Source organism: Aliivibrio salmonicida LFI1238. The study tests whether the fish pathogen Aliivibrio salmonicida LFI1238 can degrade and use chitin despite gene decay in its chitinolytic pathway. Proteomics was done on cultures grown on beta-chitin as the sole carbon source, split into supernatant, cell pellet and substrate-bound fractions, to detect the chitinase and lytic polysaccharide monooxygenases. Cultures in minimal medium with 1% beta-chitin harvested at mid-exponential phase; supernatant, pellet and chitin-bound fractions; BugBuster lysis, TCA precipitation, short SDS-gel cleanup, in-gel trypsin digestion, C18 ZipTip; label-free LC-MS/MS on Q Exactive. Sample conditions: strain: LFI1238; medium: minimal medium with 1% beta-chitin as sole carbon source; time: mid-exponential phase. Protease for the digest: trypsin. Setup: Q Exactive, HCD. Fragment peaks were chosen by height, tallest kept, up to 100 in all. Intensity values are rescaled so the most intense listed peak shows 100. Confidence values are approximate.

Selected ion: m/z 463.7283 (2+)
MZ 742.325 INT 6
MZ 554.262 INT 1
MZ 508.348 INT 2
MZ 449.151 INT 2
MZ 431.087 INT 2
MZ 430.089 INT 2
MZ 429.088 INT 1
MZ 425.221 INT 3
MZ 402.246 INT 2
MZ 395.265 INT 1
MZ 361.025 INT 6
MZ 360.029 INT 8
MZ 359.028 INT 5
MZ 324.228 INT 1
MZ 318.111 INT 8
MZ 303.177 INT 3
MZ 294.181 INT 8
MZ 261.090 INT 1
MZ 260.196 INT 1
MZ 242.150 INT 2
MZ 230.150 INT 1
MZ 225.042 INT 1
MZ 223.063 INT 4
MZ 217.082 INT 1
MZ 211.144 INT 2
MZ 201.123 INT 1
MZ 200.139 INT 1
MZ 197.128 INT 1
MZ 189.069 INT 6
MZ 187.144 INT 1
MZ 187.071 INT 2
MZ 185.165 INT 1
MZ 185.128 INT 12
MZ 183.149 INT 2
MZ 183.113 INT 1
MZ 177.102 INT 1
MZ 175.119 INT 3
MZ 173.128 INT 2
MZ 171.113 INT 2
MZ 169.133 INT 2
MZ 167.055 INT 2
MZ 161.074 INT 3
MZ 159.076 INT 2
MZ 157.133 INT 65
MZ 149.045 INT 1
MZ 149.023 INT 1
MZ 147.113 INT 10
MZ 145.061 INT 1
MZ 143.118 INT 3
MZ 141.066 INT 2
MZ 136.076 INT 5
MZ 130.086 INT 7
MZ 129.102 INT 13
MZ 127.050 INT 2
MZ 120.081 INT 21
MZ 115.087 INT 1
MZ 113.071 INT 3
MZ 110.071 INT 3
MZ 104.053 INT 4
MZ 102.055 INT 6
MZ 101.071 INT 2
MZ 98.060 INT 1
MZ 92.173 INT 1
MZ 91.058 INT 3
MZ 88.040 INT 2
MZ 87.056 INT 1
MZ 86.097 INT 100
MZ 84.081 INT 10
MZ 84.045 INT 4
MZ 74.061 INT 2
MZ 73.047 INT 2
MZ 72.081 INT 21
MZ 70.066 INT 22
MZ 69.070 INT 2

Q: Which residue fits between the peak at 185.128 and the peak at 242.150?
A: The match is glycine (G): gap 57.022, residue mass 57.021.

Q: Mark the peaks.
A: 147.113: y1, 294.181: y2, 425.221: y3, 554.262: y4, 742.325: y6, 185.128: b2, 242.150: b3, 129.102: y1-H2O, 130.086: y1-NH3, 157.133: a2, 143.118: internal LG-CO, 161.074: internal GM-CO, 171.113: internal LG, 189.069: internal GM, 261.090: internal ME, 318.111: internal GME, 449.151: internal GMEM, 84.045: imm. E-H2O, 84.081: imm. K-NH3, 86.097: imm. L/I, 102.055: imm. E, 104.053: imm. M, 120.081: imm. F

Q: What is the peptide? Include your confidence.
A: {"ALGMEMFK": "confident"}

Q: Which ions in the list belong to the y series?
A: y1, y2, y3, y4 and y6.